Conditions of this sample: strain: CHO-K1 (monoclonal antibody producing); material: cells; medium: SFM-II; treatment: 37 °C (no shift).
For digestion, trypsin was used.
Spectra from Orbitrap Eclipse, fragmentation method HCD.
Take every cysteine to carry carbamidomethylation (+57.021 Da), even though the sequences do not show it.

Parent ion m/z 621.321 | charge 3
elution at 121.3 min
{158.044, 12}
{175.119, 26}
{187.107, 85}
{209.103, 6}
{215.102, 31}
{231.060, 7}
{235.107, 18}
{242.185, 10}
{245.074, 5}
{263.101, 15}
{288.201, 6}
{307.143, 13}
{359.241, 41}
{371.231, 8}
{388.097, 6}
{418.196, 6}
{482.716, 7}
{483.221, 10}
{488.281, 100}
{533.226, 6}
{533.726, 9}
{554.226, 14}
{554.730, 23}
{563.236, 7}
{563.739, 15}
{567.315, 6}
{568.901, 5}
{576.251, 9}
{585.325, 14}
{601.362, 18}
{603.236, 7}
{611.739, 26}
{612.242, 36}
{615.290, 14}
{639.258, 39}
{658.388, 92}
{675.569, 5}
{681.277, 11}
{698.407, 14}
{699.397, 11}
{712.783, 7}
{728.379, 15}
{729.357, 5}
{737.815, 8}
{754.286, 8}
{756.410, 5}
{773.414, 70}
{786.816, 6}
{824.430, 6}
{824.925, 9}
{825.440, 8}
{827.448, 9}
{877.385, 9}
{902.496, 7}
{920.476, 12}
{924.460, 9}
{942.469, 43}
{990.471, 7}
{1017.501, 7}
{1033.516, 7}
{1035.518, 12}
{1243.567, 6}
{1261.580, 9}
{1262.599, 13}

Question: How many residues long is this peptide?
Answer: 16 residues long.

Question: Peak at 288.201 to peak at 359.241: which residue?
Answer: The residue matching the gap of 71.040 is alanine (A), residue mass 71.037.

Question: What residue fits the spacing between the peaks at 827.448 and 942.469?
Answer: Difference 115.021, in line with aspartate (D) (residue mass 115.027).

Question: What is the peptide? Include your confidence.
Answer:
- DVIKEIEDFDGLEALR: 99%

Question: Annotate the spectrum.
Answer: 488.281 [y4]; 658.388 [y6]; 187.107 [a2]; 773.414 [y7]; 942.469 [b8]; 359.241 [y3]; 215.102 [b2]; 175.119 [y1]; 235.107 [int. DF-CO]; 601.362 [y5]; 263.101 [int. DF]; 698.407 [b6]; 585.325 [b5]; 920.476 [y8]; 1035.518 [y9]; 242.185 [int. IK]; 827.448 [b7]; 924.460 [b8-H2O]; 824.925 [y14^2+ iso1]; 1261.580 [b11]; 1017.501 [y9-H2O]; 1243.567 [b11-H2O]; 567.315 [b5-H2O]; 824.430 [y14^2+]; 288.201 [y2]; 245.074 [int. ED]

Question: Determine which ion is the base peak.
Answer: m/z 488.281: y4, the last 4 residues (EALR), charge 1+.

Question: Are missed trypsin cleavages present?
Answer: After K4; 1 in total.

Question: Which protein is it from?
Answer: Ran GTPase-activating protein 1 (A0A8C2MHM4), residues 41 to 56; the same sequence is also encoded elsewhere (other genes: 2).

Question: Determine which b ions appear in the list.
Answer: b2, b5, b6, b7, b8 and b11.